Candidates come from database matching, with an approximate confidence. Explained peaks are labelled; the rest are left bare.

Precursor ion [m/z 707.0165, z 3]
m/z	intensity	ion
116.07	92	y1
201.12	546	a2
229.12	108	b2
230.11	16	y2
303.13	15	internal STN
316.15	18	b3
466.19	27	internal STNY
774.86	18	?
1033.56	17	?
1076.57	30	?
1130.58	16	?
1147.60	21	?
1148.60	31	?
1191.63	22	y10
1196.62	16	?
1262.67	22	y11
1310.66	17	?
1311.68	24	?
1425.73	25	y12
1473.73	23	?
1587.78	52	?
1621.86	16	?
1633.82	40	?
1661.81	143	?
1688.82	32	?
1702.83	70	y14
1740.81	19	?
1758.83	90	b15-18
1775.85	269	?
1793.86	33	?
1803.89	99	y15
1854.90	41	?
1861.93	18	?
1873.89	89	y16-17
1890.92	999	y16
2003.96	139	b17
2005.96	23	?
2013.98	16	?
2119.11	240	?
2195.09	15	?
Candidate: DISTNYYASQKKTFEINP
Match confidence: 0.90
Modifications: none; Molecular formula: C95H143N23O32; Calculated monoisotopic mass: 2118.0269 Da; Error: +0.3 ppm; Explained intensity: 67%; Backbone bonds with an ion: 8 of 17; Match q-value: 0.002; Protein match: Endoplasmin (HSP90B1, Q95M18); Residues: 672-689; Organism: Bos taurus

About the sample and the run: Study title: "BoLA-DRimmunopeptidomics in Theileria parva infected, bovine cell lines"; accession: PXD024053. The material is from Bos taurus. The peptides were analyzed without enzymatic digestion.